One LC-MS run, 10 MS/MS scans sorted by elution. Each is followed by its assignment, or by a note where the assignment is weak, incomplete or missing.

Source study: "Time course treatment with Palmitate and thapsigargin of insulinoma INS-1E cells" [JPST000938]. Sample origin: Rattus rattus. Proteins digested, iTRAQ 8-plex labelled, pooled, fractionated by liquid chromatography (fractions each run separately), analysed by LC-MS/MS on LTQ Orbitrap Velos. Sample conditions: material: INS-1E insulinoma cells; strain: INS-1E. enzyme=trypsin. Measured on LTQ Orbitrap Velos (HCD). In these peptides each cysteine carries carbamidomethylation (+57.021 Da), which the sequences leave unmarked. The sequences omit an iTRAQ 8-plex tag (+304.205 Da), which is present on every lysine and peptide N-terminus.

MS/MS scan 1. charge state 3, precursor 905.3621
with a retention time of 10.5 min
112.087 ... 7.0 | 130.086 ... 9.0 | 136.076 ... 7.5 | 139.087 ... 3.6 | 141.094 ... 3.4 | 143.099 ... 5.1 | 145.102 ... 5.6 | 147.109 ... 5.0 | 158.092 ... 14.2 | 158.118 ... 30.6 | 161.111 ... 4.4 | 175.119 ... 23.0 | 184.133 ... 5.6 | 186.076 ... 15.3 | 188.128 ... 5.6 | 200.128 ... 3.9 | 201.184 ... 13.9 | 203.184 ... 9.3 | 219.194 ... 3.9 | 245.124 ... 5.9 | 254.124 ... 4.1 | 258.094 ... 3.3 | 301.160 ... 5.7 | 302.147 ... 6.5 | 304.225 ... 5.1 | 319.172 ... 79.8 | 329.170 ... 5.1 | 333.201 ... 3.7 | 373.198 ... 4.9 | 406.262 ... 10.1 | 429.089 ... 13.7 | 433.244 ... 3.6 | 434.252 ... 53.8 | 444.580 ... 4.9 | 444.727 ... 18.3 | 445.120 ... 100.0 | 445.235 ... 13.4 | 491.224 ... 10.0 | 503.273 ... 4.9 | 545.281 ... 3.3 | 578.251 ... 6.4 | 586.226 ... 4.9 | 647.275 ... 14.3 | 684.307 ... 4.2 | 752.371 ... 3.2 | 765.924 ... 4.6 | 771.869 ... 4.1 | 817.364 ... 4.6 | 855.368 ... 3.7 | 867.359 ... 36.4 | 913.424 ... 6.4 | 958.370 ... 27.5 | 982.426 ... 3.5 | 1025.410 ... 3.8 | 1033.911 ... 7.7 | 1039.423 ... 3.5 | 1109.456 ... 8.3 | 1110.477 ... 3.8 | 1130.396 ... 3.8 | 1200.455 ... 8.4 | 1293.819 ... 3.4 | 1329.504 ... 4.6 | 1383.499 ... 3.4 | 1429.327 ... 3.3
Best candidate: no peptide assigned

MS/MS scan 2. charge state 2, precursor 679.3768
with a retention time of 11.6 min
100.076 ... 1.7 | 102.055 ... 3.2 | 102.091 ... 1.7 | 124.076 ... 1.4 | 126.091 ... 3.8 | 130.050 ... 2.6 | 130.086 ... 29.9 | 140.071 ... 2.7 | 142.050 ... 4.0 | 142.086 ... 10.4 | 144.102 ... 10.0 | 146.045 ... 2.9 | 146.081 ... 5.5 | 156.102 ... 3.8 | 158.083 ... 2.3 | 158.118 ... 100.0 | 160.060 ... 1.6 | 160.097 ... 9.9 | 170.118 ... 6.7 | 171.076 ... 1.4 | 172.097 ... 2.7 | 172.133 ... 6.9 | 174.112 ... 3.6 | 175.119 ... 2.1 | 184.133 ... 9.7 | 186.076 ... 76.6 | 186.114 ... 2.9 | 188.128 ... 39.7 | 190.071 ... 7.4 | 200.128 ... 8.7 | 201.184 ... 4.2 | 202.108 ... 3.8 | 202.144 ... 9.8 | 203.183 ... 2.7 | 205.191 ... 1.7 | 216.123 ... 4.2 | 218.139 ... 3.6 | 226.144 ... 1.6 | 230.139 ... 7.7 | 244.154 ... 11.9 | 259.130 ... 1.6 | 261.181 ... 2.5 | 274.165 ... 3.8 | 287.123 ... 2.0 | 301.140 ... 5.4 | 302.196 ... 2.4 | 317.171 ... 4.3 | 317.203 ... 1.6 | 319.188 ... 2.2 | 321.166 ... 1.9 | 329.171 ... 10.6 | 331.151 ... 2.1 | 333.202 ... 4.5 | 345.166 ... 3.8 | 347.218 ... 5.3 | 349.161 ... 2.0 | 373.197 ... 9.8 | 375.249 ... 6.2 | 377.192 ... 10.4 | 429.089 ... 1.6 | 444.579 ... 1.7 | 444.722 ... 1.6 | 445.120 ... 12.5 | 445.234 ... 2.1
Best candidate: unidentified

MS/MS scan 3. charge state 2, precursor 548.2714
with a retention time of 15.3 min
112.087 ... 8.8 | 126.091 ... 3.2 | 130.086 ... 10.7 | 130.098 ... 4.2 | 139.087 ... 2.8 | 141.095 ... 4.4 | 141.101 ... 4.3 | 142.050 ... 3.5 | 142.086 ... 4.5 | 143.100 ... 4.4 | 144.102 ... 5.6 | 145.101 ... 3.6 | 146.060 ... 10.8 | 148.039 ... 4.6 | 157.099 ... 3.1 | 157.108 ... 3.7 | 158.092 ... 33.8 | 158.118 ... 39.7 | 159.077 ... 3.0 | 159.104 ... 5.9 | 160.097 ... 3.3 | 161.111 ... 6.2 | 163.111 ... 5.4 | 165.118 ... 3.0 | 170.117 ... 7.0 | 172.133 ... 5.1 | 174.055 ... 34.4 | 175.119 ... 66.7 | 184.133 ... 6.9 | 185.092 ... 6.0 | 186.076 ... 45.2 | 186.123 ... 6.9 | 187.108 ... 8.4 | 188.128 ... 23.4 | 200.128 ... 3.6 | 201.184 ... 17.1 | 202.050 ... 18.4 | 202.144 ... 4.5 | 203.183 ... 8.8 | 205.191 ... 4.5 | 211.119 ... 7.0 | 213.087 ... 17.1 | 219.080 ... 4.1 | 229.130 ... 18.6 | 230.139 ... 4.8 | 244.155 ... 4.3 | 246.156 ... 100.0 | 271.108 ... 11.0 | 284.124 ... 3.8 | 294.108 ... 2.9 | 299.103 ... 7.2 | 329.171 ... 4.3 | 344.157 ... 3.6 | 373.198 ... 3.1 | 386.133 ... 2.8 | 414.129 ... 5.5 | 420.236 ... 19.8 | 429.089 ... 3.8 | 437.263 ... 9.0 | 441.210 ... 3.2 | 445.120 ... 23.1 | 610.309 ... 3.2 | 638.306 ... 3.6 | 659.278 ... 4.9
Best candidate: unidentified

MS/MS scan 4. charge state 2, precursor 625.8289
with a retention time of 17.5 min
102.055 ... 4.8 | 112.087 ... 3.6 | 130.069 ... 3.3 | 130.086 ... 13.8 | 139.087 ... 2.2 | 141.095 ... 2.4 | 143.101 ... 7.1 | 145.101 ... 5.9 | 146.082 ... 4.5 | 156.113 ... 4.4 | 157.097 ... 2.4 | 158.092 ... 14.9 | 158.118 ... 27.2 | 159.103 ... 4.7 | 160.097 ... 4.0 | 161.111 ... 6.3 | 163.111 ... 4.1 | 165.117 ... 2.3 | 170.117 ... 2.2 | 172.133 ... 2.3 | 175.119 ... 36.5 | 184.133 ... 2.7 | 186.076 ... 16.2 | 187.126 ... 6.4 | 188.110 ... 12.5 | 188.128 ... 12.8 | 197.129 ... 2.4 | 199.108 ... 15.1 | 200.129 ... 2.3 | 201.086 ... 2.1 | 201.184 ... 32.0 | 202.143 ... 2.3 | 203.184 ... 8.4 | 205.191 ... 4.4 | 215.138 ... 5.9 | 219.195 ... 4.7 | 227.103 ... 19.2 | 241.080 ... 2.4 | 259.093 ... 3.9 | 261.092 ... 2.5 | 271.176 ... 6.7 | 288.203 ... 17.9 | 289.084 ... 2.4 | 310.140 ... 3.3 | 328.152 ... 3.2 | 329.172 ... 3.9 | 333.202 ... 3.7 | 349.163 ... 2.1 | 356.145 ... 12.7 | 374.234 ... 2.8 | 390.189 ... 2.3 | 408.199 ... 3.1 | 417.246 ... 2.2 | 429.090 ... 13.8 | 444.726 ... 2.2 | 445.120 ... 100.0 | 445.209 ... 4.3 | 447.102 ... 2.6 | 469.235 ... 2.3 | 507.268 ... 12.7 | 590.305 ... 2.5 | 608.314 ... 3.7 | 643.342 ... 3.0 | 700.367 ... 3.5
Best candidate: SDTPEELR, probability 0.90
From protein: Helicase-like transcription factor (Hltf, A0A8I6AF43)
Matched peaks: {"y1": 175.119, "y2": 288.203, "y1-NH3": 158.092, "b2": 507.268, "y2-NH3": 271.176, "imm. E": 102.055, "b3": 608.314, "imm. R-NH3": 112.087, "y5": 643.342, "b3-H2O": 590.305, "y3": 417.246}

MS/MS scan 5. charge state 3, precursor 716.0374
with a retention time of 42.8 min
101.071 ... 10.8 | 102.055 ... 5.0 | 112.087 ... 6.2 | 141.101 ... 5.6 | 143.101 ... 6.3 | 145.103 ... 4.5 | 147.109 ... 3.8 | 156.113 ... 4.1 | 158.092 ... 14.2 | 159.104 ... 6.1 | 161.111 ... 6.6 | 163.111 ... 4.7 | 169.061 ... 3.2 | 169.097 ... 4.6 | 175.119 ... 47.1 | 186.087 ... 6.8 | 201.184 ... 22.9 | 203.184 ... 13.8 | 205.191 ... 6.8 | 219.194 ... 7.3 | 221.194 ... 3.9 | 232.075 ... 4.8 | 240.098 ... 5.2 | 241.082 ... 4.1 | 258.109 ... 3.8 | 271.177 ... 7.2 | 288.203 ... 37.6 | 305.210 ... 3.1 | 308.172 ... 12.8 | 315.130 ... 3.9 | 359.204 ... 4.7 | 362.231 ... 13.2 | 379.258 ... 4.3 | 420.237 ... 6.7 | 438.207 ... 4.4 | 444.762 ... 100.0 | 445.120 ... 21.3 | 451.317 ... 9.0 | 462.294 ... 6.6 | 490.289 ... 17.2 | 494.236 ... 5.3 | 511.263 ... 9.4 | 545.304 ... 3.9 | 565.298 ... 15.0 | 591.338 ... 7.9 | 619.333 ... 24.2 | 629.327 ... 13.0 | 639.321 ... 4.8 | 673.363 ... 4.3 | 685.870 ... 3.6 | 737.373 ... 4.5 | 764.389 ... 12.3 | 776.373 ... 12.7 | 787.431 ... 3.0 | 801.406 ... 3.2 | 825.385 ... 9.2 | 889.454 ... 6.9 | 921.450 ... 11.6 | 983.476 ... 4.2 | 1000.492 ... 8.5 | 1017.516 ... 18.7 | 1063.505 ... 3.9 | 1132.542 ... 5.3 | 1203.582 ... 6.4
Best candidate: not identified

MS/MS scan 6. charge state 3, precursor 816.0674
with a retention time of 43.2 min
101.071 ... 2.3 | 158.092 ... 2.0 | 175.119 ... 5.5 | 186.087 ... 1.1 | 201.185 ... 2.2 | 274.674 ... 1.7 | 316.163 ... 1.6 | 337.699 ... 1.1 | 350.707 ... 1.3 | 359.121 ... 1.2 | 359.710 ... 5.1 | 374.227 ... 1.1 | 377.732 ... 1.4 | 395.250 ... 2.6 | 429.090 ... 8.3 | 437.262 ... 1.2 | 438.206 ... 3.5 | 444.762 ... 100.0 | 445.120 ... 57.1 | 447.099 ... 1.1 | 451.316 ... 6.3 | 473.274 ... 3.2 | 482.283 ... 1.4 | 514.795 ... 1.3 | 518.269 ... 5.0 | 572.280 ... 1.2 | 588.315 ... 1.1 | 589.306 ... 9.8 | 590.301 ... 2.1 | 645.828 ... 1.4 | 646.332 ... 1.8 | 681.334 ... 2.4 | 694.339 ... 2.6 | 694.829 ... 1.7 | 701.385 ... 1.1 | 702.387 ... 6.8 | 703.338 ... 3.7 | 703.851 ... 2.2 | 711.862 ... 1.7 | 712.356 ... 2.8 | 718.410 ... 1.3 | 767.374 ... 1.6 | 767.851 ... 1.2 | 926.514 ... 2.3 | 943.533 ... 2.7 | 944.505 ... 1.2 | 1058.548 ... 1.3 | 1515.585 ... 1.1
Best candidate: unidentified

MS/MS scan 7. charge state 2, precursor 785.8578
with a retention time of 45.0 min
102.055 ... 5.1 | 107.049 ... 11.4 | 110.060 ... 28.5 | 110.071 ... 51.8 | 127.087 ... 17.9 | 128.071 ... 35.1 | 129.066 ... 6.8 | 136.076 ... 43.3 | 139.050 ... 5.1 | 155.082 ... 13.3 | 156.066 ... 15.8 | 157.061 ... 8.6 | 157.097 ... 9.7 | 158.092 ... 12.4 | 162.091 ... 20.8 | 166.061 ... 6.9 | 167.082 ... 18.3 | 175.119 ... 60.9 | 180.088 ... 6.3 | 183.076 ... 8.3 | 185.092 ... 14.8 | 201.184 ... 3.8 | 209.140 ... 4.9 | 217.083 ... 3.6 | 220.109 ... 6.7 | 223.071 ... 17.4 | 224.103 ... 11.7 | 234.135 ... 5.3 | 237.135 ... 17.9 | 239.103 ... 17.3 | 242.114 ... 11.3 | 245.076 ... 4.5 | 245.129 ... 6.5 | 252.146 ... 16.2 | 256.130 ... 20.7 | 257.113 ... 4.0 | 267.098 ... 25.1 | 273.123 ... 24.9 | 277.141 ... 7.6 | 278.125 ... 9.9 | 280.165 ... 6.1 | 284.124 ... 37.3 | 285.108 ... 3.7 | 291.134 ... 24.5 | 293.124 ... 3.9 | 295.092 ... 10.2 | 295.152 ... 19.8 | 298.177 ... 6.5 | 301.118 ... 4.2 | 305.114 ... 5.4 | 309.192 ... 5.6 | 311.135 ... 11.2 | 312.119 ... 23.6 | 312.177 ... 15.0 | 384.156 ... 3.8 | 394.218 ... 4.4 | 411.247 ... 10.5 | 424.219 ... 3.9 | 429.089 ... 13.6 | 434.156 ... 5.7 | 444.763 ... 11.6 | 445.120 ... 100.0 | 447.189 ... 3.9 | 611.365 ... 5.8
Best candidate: not identified

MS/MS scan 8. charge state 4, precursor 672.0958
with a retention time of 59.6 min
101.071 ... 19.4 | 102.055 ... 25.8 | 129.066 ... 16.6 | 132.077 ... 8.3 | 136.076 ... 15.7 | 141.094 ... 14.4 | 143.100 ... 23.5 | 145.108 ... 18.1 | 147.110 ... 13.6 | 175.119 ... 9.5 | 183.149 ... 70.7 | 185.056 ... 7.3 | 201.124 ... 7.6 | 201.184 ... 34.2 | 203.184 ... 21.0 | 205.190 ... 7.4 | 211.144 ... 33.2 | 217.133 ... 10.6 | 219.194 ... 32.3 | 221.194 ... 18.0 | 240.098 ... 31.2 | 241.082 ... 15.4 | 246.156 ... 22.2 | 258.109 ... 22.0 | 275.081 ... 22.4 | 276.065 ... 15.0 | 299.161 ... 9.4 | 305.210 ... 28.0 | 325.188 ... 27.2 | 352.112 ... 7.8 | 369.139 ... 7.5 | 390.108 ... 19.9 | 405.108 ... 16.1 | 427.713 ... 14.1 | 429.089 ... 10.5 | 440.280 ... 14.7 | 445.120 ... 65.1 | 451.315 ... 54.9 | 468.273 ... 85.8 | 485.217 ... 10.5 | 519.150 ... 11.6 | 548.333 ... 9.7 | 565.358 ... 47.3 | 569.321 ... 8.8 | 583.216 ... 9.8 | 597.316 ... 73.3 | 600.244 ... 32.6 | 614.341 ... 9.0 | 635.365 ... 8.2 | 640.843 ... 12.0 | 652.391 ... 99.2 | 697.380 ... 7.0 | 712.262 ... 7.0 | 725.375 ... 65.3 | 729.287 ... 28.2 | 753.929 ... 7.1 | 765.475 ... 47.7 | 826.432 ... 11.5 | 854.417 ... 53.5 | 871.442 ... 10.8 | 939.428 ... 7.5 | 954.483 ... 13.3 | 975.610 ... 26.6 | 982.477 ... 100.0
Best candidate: unassigned

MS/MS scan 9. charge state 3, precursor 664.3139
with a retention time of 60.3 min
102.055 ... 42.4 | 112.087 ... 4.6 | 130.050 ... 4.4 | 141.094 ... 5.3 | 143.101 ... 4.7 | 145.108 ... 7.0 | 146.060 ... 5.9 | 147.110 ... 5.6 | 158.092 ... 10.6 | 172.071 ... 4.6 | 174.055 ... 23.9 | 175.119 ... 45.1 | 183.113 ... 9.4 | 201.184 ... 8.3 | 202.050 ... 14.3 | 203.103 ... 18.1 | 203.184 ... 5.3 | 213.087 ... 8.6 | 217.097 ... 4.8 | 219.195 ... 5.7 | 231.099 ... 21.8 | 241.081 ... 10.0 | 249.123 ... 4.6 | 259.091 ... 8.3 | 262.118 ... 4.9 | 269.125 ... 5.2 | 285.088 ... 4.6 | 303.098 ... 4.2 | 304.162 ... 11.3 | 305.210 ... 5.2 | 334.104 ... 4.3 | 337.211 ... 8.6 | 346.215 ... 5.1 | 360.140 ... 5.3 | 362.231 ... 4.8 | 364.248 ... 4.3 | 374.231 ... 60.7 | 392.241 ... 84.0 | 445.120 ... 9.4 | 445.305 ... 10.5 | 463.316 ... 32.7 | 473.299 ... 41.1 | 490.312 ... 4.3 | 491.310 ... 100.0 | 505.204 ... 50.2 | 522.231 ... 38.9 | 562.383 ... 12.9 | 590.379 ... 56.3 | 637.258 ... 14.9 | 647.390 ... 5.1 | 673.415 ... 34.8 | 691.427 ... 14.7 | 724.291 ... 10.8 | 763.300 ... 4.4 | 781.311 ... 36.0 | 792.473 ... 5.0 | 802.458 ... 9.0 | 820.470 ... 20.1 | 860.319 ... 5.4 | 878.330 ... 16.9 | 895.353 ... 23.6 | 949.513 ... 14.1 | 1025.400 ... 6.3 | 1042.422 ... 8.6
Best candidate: unassigned

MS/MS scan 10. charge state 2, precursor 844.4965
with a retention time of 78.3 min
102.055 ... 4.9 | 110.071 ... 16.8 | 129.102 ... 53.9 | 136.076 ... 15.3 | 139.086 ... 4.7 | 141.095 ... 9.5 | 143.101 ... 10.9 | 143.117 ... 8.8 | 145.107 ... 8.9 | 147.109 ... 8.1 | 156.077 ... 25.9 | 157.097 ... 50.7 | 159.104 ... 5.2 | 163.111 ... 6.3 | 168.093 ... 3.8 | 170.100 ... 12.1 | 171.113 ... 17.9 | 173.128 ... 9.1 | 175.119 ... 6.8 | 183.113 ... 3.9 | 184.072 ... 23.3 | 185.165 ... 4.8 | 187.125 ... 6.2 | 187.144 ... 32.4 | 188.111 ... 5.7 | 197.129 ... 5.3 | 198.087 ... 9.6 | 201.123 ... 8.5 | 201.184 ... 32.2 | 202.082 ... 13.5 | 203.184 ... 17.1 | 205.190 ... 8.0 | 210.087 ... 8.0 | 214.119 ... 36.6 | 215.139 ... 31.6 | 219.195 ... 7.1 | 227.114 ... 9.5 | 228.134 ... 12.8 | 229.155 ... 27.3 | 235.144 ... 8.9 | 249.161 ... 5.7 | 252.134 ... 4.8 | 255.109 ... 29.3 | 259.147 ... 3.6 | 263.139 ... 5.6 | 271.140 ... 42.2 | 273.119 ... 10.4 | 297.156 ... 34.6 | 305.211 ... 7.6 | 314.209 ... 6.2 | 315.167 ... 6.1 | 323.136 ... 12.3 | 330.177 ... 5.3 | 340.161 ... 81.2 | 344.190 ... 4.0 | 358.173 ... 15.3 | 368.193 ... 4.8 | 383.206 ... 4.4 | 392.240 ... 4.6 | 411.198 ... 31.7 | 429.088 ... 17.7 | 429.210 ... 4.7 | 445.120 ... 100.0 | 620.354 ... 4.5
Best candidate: not identified